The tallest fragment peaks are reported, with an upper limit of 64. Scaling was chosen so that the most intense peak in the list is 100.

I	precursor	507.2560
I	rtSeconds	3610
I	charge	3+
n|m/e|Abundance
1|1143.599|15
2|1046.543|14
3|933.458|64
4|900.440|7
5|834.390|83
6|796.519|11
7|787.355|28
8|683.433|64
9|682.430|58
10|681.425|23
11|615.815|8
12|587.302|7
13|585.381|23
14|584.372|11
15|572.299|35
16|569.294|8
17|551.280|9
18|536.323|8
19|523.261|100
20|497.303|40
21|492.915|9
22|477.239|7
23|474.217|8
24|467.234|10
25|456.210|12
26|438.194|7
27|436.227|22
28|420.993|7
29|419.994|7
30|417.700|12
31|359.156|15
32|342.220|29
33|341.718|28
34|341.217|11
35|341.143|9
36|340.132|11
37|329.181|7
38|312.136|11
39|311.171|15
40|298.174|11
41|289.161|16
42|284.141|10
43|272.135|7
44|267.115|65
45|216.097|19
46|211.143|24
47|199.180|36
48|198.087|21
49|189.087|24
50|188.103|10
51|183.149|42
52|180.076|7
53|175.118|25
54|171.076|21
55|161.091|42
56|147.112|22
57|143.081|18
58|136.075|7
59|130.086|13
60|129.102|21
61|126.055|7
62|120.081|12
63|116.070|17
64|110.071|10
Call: ASIDSLANVVM(ox)NNR
Confidence: highly likely
Elemental formula: C61H106N20O23S; Calculated mass: 1518.7460 Da; Precursor mass error: +0.1 ppm; Explained intensity: 17%; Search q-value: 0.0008; Source protein: Endogenous retrovirus group V member 1 Env polyprotein (ERVV-1, B6SEH8); Location: 372-385; Stretches of unproven order: A1-S5, A7-N12
Peak labels:
| m/z | ion |
|---|---|
| 175.118 | y1 |
| 267.115 | y4-NH3²⁺ |
| 272.135 | y2-NH3 |
| 289.161 | y2 |
| 456.210 | b5-H2O |
| 467.234 | y8²⁺ |
| 474.217 | b5 |
| 569.294 | b6-H2O |
| 587.302 | b6 |
| 933.458 | y8 |
| 1046.543 | y9 |

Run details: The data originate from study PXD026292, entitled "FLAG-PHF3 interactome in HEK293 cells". Species: Homo sapiens. Recorded for this sample: strain: HEK293T; material: cells (anti-FLAG immunoprecipitate); time: 48 h after transfection; extract: glycine eluate, trypsin digest. Protease used: trypsin. The instrument was Q Exactive, and the fragmentation method was HCD.